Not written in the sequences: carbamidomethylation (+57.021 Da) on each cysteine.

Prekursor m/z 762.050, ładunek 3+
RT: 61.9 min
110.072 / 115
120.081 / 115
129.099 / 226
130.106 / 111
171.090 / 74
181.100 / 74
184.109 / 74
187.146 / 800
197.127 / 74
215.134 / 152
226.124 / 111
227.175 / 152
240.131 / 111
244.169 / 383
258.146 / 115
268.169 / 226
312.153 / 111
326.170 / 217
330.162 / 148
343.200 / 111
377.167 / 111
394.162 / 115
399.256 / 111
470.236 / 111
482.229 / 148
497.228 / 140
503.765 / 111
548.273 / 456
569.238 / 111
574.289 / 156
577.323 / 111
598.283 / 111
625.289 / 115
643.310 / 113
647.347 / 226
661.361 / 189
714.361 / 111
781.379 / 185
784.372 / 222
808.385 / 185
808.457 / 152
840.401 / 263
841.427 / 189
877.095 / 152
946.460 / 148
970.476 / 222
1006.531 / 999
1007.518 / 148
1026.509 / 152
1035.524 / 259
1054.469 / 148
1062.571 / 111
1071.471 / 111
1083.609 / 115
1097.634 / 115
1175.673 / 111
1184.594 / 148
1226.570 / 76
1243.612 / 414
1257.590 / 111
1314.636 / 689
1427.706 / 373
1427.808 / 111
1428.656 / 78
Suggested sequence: TIDGQQTIIACIEGHQFQPK - 99%
Modified residues: only the fixed ones
Chemical formula: C99H158N28O32S
Monoisotopic mass: 2283.1318 Da
Measured neutral mass: 2283.128 Da
Peaks accounted for:
  244.169 y2 +PK
  647.347 y5 +QFQ
  841.427 y7 +GH
  970.476 y8 +E
  1243.612 y10 +CI
  1314.636 y11 +A
  1427.706 y12 +I
  714.361 y12++
  1035.524 y18++
  330.162 b3 +TID
  643.310 b6 +GQQ
  1226.570 y10-NH3
  1026.509 y18-H2O++
  197.127 b2-H2O
  312.153 b3-H2O
  497.228 b5-H2O
  625.289 b6-H2O
  840.401 b8-NH3
  187.146 a2
  227.175 int(II)
  343.200 int(QTI)
  110.072 imm(H)
  120.081 imm(F)

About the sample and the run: This one is from Cyprinus carpio. The sample: material: skin mucus; treatment: non-exposed control; group: non-exposed control. The digestion used trypsin. Which instrument? TripleTOF 5600.